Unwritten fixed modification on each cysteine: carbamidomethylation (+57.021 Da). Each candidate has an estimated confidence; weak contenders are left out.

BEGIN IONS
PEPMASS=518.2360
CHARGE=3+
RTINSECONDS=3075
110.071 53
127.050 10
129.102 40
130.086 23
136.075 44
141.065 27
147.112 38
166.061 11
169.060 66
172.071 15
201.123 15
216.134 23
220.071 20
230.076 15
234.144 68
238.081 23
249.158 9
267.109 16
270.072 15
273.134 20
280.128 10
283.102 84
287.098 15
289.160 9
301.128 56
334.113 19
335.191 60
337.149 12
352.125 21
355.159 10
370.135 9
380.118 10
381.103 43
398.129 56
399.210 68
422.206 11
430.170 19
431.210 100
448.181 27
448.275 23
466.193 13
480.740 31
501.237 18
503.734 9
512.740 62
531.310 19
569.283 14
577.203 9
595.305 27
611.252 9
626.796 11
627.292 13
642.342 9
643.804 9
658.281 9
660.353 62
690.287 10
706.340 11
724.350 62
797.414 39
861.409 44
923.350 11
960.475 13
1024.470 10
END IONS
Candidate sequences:
- EGNDLYHEM[+15.9949]ITSK (high)
Molecular formula: C65H101N17O25S
Monoisotopic mass: 1551.6875 Da
Mass error: -0.9 ppm
Bonds covered: 10 of 12
Stretches of unproven order: E1-N3
Interpreted peaks: 110.071 immonium H, 129.102 y1-H2O, 130.086 y1-NH3, 136.075 immonium Y, 147.112 y1, 169.060 b2-H2O, 172.071 int. GN, 216.134 y2-H2O, 230.076 int. ND, 234.144 y2, 267.109 int. HE, 273.134 int. YH-CO, 283.102 b3-H2O, 287.098 int. GND, 301.128 int. YH, 335.191 y3, 398.129 b4-H2O, 399.210 y7-CH4SO^2, 422.206 y7-H2O^2, 430.170 int. YHE, 431.210 y7^2, 448.275 y4, 480.740 y8-CH4SO^2, 503.734 y8-H2O^2, 512.740 y8^2, 531.310 y5-CH4SO, 569.283 y9^2, 577.203 int. YHEM[+15.9949], 595.305 y5, 626.796 y10^2, 627.292 y10^2 iso1, 660.353 y6-CH4SO, 706.340 y6-H2O, 724.350 y6, 797.414 y7-CH4SO, 861.409 y7, 960.475 y8-CH4SO, 1024.470 y8

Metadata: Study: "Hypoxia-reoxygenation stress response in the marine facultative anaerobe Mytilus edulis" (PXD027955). This sample is of Mytilus edulis origin. Recorded for this sample: material: digestive gland mitochondria; extract: phosphoprotein enrichment; treatment: hypoxia-reoxygenation (10 min anoxia, 15 min reoxygenation). Enzyme used for proteolysis: trypsin. The instrument was Q Exactive.